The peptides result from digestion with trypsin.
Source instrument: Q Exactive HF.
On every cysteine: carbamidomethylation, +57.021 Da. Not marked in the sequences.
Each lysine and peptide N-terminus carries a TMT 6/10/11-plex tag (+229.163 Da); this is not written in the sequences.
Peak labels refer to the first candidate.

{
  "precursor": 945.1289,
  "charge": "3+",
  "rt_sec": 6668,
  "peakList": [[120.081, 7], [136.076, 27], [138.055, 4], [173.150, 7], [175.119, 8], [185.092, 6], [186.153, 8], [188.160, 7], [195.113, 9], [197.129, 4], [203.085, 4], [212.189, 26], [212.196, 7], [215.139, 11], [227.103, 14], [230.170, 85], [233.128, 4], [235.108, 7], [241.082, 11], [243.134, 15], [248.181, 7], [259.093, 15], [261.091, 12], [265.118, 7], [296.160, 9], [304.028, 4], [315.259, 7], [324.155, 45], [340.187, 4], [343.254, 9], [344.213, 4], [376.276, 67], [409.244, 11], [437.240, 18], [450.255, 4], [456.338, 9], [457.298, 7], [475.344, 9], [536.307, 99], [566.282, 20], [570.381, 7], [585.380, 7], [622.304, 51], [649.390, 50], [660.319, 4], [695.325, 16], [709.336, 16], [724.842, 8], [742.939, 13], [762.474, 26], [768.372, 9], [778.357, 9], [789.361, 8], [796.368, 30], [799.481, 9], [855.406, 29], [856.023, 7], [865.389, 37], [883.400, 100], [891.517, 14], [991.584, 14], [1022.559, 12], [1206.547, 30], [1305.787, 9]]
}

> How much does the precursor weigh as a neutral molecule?
Neutral mass = 3 × (m/z − 1.00728) = 2832.365 Da.

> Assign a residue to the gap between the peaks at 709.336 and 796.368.
Gap: 87.032 | Match: serine (S) | Residue mass: 87.032

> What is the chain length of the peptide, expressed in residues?
Length: 21 residues.

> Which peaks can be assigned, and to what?
y1 376.276 | y2 536.307 | y3 649.390 | y4 762.474 | y5 891.517 | y6 1022.559 | b2 450.255 | b4 622.304 | b5 709.336 | b6 796.368 | b7 883.400 | b10 1206.547 | b6-H2O 778.357 | b7-H2O 865.389 | a6 768.372 | a7 855.406 | internal-SP 185.092 | internal-PP 195.113 | internal-AM 203.085 | internal-EI-CO 215.139 | internal-PE 227.103 | internal-YA 235.108 | internal-EE-H2O 241.082 | internal-EI 243.134 | internal-EE 259.093 | internal-ME 261.091 | internal-PPE 324.155 | internal-PEI 340.187 | internal-PPEI 437.240 | internal-PPEIE 566.282 | internal-PPEIEE 695.325 | immonium Y 136.076 | whole tag 230.170

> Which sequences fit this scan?
GYGDSSSPPEIEEYAMELLCK, probability 99%

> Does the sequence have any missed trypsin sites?
No site was missed.

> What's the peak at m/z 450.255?
The ion at m/z 450.255 is b2, corresponding to the first 2 residues (GY), charge 1+.

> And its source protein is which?
Bifunctional epoxide hydrolase 2 (Ephx2, P34914), residues 293 to 313.

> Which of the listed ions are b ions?
b2, b4, b5, b6, b7 and b10.